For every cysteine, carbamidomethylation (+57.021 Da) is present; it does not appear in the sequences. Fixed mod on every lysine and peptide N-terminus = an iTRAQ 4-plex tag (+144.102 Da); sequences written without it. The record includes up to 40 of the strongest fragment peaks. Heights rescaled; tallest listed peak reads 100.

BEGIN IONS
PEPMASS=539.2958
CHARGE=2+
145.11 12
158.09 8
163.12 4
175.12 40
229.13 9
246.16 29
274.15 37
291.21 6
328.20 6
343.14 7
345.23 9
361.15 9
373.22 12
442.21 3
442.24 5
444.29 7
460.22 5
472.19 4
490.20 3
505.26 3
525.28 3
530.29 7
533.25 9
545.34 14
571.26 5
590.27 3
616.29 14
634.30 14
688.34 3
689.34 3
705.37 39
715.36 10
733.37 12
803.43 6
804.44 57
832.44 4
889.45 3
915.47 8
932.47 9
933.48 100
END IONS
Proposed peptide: EVCTVVAR - very strong
Modified residues: only the fixed ones | Molecular formula: C42[13C]3H80N13[15N]O14S | Calculated mass: 1076.5770 Da | Mass error: +0.0 ppm | Source protein: Hexokinase-2 (Hk2, O08528) | Taxon: Mus musculus | Observed mass: 1076.577 Da | Order not shown by the fragments: none
Fragment matches:
mz,ion
145.11,intact tag
158.09,y1-NH3
175.12,y1
229.13,y2-NH3
246.16,y2
274.15,b1
328.20,y3-NH3
343.14,int VCT-H2O
345.23,y3
361.15,int VCT
373.22,b2
444.29,y4
460.22,int VCTV
505.26,a3
530.29,prec-H2O++
533.25,b3
545.34,y5
616.29,b4-H2O
634.30,b4
688.34,y6-NH3
705.37,y6
715.36,b5-H2O
733.37,b5
804.44,y7
832.44,b6

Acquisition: Organism(s): Mus musculus. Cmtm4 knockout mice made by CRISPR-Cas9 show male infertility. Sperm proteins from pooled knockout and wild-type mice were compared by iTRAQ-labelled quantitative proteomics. Sample details: material: sperm; itraq mix: Cmtm4 knockout and wild type. Enzyme used for proteolysis: trypsin. Data acquired on Q Exactive.